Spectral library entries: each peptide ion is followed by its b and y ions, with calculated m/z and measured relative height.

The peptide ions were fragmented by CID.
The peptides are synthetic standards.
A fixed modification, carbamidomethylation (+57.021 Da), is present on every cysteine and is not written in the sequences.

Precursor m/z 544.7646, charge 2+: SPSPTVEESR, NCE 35
175.119 1 "y1"
185.092 24 "b2"
262.151 27 "y2"
272.124 14 "b3"
310.156 2 "y5++"
360.680 4 "y6++"
369.177 1 "b4"
391.194 10 "y3"
409.206 51 "y7++"
452.722 99 "y8++"
470.225 2 "b5"
501.249 26 "y9++"
520.236 39 "y4"
569.293 5 "b6"
619.305 19 "y5"
698.336 2 "b7"
720.352 21 "y6"
817.405 100 "y7"
827.378 11 "b8"
904.437 39 "y8"
914.410 1 "b9"
1001.490 1 "y9"

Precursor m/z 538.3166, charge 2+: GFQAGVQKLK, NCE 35
147.113 1 "y1"
205.097 15 "b2"
260.197 15 "y2"
308.213 1 "y5++"
333.156 32 "b3"
336.724 1 "y6++"
372.242 1 "y7++"
388.292 14 "y3"
404.193 21 "b4"
408.722 3 "b8++"
436.272 28 "y8++"
461.214 9 "b5"
465.264 5 "b9++"
509.806 25 "y9++"
516.350 36 "y4"
560.283 14 "b6"
615.419 16 "y5"
672.440 95 "y6"
688.341 10 "b7"
743.477 100 "y7"
816.436 10 "b8"
871.536 16 "y8"
929.520 49 "b9"
1018.604 1 "y9"

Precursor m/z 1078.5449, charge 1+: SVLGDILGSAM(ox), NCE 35
324.122 2 "y3"
357.213 1 "b4"
381.144 13 "y4"
472.240 7 "b5"
494.228 92 "y5"
585.324 28 "b6"
607.312 26 "y6"
698.408 70 "b7"
722.339 7 "y7"
755.430 35 "b8"
779.360 36 "y8"
842.462 68 "b9"
892.444 88 "y9"
913.499 100 "b10"

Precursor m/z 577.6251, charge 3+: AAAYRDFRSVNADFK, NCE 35
214.119 1 "b3"
267.145 1 "b5++"
294.181 28 "y2"
347.182 1 "y6++"
377.182 1 "b4"
398.193 1 "b7++"
409.208 1 "y3"
468.749 1 "y8++"
476.243 1 "b8++"
480.245 1 "y4"
519.759 1 "b9++"
533.283 4 "b5"
542.283 78 "y9++"
594.288 1 "y5"
599.796 1 "y10++"
626.315 1 "b11++"
648.310 60 "b6"
661.834 1 "b12++"
677.847 1 "y11++"
693.357 1 "y6"
719.347 100 "b13++"
780.389 1 "y7"
792.881 9 "b14++"
794.897 1 "y13++"
795.378 1 "b7"
830.416 1 "y14++"
936.490 1 "y8"
951.480 1 "b8"
1083.558 1 "y9"

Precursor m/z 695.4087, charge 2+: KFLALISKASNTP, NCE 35
217.118 2 "y2"
276.171 2 "b2"
309.166 1 "y6++"
331.161 1 "y3"
387.250 1 "b7++"
389.255 5 "b3"
409.224 1 "y8++"
418.193 1 "y4"
451.297 1 "b8++"
460.292 11 "b4"
465.766 1 "y9++"
489.230 1 "y5"
501.285 1 "y10++"
530.332 4 "b10++"
573.376 36 "b5"
587.353 6 "b11++"
617.325 8 "y6"
631.361 3 "y12++"
637.877 71 "b12++"
686.460 100 "b6"
704.357 12 "y7"
773.492 11 "b7"
817.441 18 "y8"
901.587 5 "b8"
930.525 11 "y9"
972.624 6 "b9"
1001.563 8 "y10"
1059.656 5 "b10"
1114.647 7 "y11"
1173.699 5 "b11"
1261.715 8 "y12"
1274.747 5 "b12"

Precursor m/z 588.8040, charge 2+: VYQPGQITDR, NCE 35
175.119 1 "y1"
263.139 13 "b2"
290.146 1 "y2"
345.182 1 "y6++"
391.194 40 "y3"
391.198 40 "b3"
457.738 24 "y8++"
488.250 1 "b4"
504.278 5 "y4"
539.270 3 "y9++"
545.272 1 "b5"
632.336 1 "y5"
673.330 2 "b6"
689.358 2 "y6"
786.410 100 "y7"
786.414 100 "b7"
887.462 1 "b8"
914.469 10 "y8"
1002.489 1 "b9"
1077.532 1 "y9"

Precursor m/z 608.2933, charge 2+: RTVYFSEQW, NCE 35
205.097 26 "y1"
258.156 4 "b2"
333.156 18 "y2"
334.182 3 "b5++"
357.224 17 "b3"
377.698 1 "b6++"
442.219 4 "b7++"
462.198 4 "y3"
506.248 15 "b8++"
520.288 29 "b4"
549.230 29 "y4"
667.356 65 "b5"
696.299 18 "y5"
754.388 19 "b6"
859.362 13 "y6"
883.431 42 "b7"
958.430 2 "y7"
1011.489 100 "b8"
1059.478 1 "y8"

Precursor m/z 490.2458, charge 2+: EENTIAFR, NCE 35
175.119 6 "y1"
259.092 2 "b2"
304.182 1 "y5++"
322.187 23 "y2"
361.203 2 "y6++"
373.135 1 "b3"
393.224 100 "y3"
425.725 1 "y7++"
474.183 2 "b4"
506.309 25 "y4"
587.267 4 "b5"
607.356 4 "y5"
658.304 1 "b6"
721.399 7 "y6"
805.373 1 "b7"
850.442 1 "y7"

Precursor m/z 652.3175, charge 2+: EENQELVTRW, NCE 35
205.097 9 "y1"
259.092 3 "b2"
361.198 22 "y2"
373.135 2 "b3"
402.224 1 "y6++"
462.246 100 "y3"
466.253 5 "y7++"
501.194 3 "b4"
523.275 7 "y8++"
550.273 43 "b9++"
561.314 67 "y4"
587.796 2 "y9++"
630.237 11 "b5"
674.398 29 "y5"
743.321 9 "b6"
803.441 18 "y6"
842.389 16 "b7"
931.500 5 "y7"
943.437 4 "b8"
1045.542 7 "y8"
1099.538 20 "b9"
1174.585 1 "y9"

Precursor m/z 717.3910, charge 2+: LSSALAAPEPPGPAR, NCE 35
246.156 1 "y2"
288.155 1 "b3"
343.209 1 "y3"
359.193 2 "b4"
400.230 1 "y4"
410.719 1 "y8++"
446.238 1 "y9++"
472.277 4 "b5"
481.756 1 "y10++"
497.283 1 "y5"
538.298 1 "y11++"
543.314 10 "b6"
573.817 1 "y12++"
594.336 22 "y6"
614.351 35 "b7"
617.333 1 "y13++"
660.849 1 "y14++"
711.404 1 "b8"
723.378 1 "y7"
820.431 100 "y8"
840.446 12 "b9"
891.468 31 "y9"
937.499 1 "b10"
962.505 19 "y10"
1034.552 1 "b11"
1075.589 3 "y11"
1091.573 1 "b12"
1146.627 1 "y12"
1188.626 1 "b13"
1233.659 1 "y13"
1259.663 1 "b14"
1320.691 1 "y14"

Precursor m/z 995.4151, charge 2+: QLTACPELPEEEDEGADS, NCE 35
292.114 1 "y3"
343.198 1 "b3"
349.135 1 "y4"
414.235 3 "b4"
478.178 1 "y5"
574.265 13 "b5"
593.205 3 "y6"
671.318 1 "b6"
722.247 3 "y7"
800.361 12 "b7"
851.290 5 "y8"
913.445 90 "b8"
980.333 1 "y9"
1010.498 1 "b9"
1077.385 100 "y10"
1139.540 4 "b10"
1190.469 10 "y11"
1268.583 4 "b11"
1319.512 1 "y12"
1397.625 6 "b12"
1416.565 25 "y13"
1512.652 2 "b13"
1576.596 6 "y14"
1641.695 4 "b14"
1647.633 2 "y15"
1698.716 1 "b15"
1748.680 1 "y16"
1769.753 1 "b16"

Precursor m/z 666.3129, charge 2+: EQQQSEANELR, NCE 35
258.108 5 "b2"
288.203 28 "y2"
366.188 1 "y6++"
386.167 3 "b3"
409.704 1 "y7++"
417.246 26 "y3"
473.733 1 "y8++"
514.226 6 "b4"
531.289 50 "y4"
537.762 30 "y9++"
601.258 5 "b5"
601.792 5 "y10++"
602.326 82 "y5"
730.300 4 "b6"
731.368 46 "y6"
801.337 14 "b7"
818.400 100 "y7"
915.380 2 "b8"
946.459 38 "y8"
1044.423 4 "b9"
1074.517 20 "y9"
1157.507 4 "b10"
1202.576 1 "y10"

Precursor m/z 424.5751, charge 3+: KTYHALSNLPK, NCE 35
147.113 3 "y1"
179.128 1 "y3++"
197.110 1 "b3++"
230.150 1 "b2"
236.150 1 "y4++"
244.166 26 "y2"
265.640 26 "b4++"
279.666 2 "y5++"
301.158 24 "b5++"
336.208 7 "y6++"
357.700 29 "b6++"
371.727 10 "y7++"
393.213 2 "b3"
401.216 4 "b7++"
440.256 22 "y8++"
458.238 6 "b8++"
471.293 9 "y4"
514.780 22 "b9++"
521.788 24 "y9++"
530.272 23 "b4"
558.325 89 "y5"
563.306 11 "b10++"
572.311 100 "y10++"
601.309 6 "b5"
671.409 51 "y6"
714.393 1 "b6"
742.446 25 "y7"
801.425 1 "b7"
879.505 2 "y8"
915.468 1 "b8"
1028.552 1 "b9"
1042.568 1 "y9"

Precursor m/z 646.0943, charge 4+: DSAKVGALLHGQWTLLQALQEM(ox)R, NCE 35
203.066 1 "b2"
226.102 1 "y3++"
251.137 1 "b5++"
274.103 1 "b3"
290.131 2 "y4++"
315.166 1 "b7++"
322.154 4 "y2"
346.673 6 "y5++"
350.529 1 "b11+++"
371.708 1 "b8++"
382.192 5 "y6++"
393.216 1 "b12+++"
402.198 1 "b4"
428.250 2 "b9++"
446.221 5 "y7++"
451.197 17 "y3"
455.242 1 "b13+++"
488.925 4 "b14+++"
501.267 2 "b5"
502.763 4 "y8++"
525.291 1 "b11++"
526.619 6 "b15+++"
558.288 2 "b6"
559.305 3 "y9++"
564.314 53 "b16+++"
576.295 2 "y14+++"
579.255 50 "y4"
589.320 9 "b12++"
607.000 21 "b17+++"
609.829 16 "y10++"
629.325 13 "b7"
630.679 100 "b18+++"
668.374 20 "b19+++"
675.363 3 "y17+++"
682.359 4 "b13++"
692.340 21 "y5"
694.370 4 "y18+++"
702.869 1 "y11++"
727.393 2 "y19+++"
732.883 11 "b14++"
742.409 1 "b8"
763.377 20 "y6"
770.091 3 "y20+++"
789.425 68 "b15++"
793.770 2 "y21+++"
795.409 2 "y13++"
803.086 5 "b22+++"
845.967 28 "b16++"
855.493 2 "b9"
863.938 3 "y14++"
891.435 12 "y7"
909.997 19 "b17++"
920.480 1 "y15++"
945.515 46 "b18++"
977.022 1 "y16++"
992.552 1 "b10"
1002.057 8 "b19++"
1004.519 1 "y8"
1012.541 1 "y17++"
1049.574 1 "b11"
1090.586 1 "y19++"
1117.603 1 "y9"
1154.633 1 "y20++"
1177.632 1 "b12"
1218.651 1 "y10"
1363.712 1 "b13"
1464.759 1 "b14"
1532.789 1 "y12"
1577.844 1 "b15"